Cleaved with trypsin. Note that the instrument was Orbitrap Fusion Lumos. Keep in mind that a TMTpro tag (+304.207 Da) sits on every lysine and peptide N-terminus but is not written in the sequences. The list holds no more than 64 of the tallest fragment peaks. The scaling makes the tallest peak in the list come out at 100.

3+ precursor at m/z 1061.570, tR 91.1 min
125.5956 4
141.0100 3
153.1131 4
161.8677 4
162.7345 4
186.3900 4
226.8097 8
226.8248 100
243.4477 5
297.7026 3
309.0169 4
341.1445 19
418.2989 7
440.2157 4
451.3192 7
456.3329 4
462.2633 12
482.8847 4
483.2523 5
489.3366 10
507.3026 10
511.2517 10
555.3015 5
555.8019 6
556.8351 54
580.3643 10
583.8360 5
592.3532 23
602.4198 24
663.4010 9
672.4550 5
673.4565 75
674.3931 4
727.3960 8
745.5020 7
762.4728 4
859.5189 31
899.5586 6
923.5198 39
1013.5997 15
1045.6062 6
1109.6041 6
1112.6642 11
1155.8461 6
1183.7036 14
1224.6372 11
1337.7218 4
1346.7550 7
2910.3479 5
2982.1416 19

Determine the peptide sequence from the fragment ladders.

For precursor m/z 1061.570 and charge 3+: neutral mass 3181.688 Da.

y series, C-terminal residue first, counted from water plus a proton (19.018):
y1 451.3192: +432.3014 = K(+304.21)
y2 580.3643: +129.0451 = E
y3 727.3960: +147.0317 = M(+15.99)
y5 923.5198: +196.1238 = a gap that could be P + V
y6 1109.6041: +186.0843 = W
y7 1224.6372: +115.0331 = D
y8 1337.7218: +113.0846 = L/I
Spacing between the final y ion and MH+: 1844.97 = a stretch that the mass alone does not identify

b series, N-terminal end first, starting from the mass of a proton (1.007):
b1 418.2989: +417.2916 = L/I with the terminal +304.21
b2 489.3366: +71.0377 = A
b3 602.4198: +113.0832 = L/I
b4 673.4565: +71.0367 = A
b6 899.5586: +226.1021 = a gap that could be E + P
b7 1013.5997: +114.0411 = N
b8 1112.6642: +99.0645 = V
b9 1183.7036: +71.0394 = A
b10 1346.7550: +163.0514 = Y

Between the cleavages of b 1346.7550 and y 1337.7218, by the precursor mass: 499.23 = a stretch that the mass alone does not identify

Sequence with mass gaps: LALA<226.1021>NVAY<499.23>LDW<196.1238>M[+15.9949]EK. Read L as L or I.

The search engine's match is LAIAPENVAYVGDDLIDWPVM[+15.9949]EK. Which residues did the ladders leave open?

226.1021: PE, 226.095 by calculation
499.23: VGDDL, 499.228 by calculation
196.1238: PV, 196.121 by calculation
Its calculated mass is 3181.687 Da, and the precursor gives 3181.688.

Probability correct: 0.99
Assignments: PEN internal (341.14) | b1 (418.30) | PENV internal (440.22) | y1 (451.32) | y5^2+ (462.26) | b2 (489.34) | PENVA internal (511.25) | y6^2+ (555.30) | y6^2+ M+1 (555.80) | y2 (580.36) | b3 (602.42) | y3-CH4SO (663.40) | b4 (673.46) | y3 (727.40) | y4-CH4SO (762.47) | y5-CH4SO (859.52) | b6 (899.56) | y5 (923.52) | b7 (1013.60) | y6-CH4SO (1045.61) | y6 (1109.60) | b8 (1112.66) | b9 (1183.70) | y7 (1224.64) | y8 (1337.72) | b10 (1346.76)